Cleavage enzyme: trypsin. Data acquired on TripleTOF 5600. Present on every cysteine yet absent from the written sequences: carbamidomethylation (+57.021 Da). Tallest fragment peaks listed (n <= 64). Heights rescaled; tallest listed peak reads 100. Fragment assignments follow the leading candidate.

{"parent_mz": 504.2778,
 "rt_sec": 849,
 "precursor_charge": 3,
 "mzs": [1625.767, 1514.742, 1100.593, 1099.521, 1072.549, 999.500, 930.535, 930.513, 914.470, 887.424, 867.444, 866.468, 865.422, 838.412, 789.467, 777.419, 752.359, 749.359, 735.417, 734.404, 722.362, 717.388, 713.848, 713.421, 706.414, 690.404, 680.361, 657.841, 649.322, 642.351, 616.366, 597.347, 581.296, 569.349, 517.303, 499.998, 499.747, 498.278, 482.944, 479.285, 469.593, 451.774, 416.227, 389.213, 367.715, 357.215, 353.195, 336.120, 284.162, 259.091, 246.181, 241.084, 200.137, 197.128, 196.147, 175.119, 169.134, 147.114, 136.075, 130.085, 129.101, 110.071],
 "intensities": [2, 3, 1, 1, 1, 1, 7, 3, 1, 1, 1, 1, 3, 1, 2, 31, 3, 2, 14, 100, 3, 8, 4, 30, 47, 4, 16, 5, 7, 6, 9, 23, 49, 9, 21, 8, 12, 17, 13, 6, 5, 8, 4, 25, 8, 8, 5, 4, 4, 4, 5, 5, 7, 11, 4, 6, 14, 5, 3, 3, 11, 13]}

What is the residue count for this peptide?
Peptide length = 13 residues.

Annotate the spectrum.
147.114 y_1 +K | 246.181 y_2 +V | 581.296 y_5 +STM(ox) | 680.361 y_6 +V | 777.419 y_7 +P | 389.213 y_7^2 | 914.470 y_8 +H | 642.351 y_11^2 +NRV | 498.278 b_4 | 597.347 b_5 +V | 734.404 b_6 +H | 416.227 b_7^2 +P | 930.535 b_8 +V | 129.101 y_1-H2O | 130.085 y_1-NH3 | 616.366 y_6-CH4SO | 713.421 y_7-CH4SO | 357.215 y_7-CH4SO^2 | 717.388 b_6-NH3 | 1100.593 b_10-H2O | 200.137 a_2 | 569.349 a_5 | 706.414 a_6 | 482.944 parent-CH4SO^3 | 169.134 internal PV-CO | 197.128 internal PV | 284.162 internal PVS | 336.120 internal STM(ox) | 110.071 immonium H

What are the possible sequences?
NLNRVHPVSTM(ox)VK
Confidence in the match: 99%

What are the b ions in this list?
b4, b5, b6, b7 and b8.

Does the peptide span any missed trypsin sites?
Cleavage did not occur after R4; the total is 1.

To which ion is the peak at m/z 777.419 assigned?
At m/z 777.419: y_7, corresponding to the last 7 residues (PVSTMVK), charge 1+.

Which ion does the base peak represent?
m/z: 734.404 | Ion: b_6 | Description: the first 6 residues (NLNRVH), charge 1+